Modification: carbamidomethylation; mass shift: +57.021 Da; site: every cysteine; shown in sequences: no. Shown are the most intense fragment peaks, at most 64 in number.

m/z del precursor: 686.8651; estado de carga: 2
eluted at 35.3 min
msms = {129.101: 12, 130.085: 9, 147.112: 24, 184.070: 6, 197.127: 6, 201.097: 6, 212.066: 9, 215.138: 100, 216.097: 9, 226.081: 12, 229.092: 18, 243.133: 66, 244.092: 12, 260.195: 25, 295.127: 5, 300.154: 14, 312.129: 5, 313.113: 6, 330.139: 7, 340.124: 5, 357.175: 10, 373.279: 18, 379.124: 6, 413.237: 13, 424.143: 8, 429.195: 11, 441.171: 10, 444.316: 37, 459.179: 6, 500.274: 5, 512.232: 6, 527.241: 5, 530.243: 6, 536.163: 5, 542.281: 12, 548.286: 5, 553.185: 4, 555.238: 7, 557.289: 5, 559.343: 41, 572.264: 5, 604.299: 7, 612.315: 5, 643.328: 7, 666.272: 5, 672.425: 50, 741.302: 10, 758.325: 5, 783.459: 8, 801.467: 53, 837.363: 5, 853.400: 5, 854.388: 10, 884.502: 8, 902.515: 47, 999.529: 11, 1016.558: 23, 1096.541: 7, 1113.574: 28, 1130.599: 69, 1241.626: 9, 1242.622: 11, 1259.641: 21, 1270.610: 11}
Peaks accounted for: y1 +K 147.112, y2 +L 260.195, y3 +L 373.279, y4 +A 444.316, y5 +D 559.343, y6 +I 672.425, y7 +E 801.467, y8 +T 902.515, y9 +N 1016.558, y10 +N 1130.599, y11 +E 1259.641, b2 +IE 243.133, b3 +N 357.175, b5 +NT 572.264, y1-H2O 129.101, y1-NH3 130.085, y7-H2O 783.459, y8-H2O 884.502, y9-NH3 999.529, y9-NH3^2 500.274, y10-NH3 1113.574, y10-NH3^2 557.289, y11-H2O 1241.626, y11-NH3 1242.622, b5-NH3 555.238, a2 215.138, internal-NN-CO 201.097, internal-NT 216.097, internal-EN-H2O 226.081, internal-NN 229.092, internal-EN 244.092, internal-IDA 300.154, internal-NNT-H2O 312.129, internal-NNT 330.139, internal-IDAL 413.237, internal-EIDA 429.195, internal-ENNT 459.179
Call: IENNTEIDALLK
Reliability: secure
Mods: none
Molecular formula: C59H101N15O22
Monoisotopic mass: 1371.7246 Da
Mass error: -6.5 ppm
Explained intensity: 82%
Backbone bonds with an ion: 11 of 11
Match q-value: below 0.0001
Source protein: Glycine cleavage system H protein (gcvH, A5FBH1)
Location: 105-116
Measured neutral mass: 1371.716 Da
Order not shown by the fragments: none

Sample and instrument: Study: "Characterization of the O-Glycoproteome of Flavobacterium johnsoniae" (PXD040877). Source organism: Flavobacterium johnsoniae UW101. Digest: trypsin. Mass spectrometer used: Orbitrap Fusion Lumos.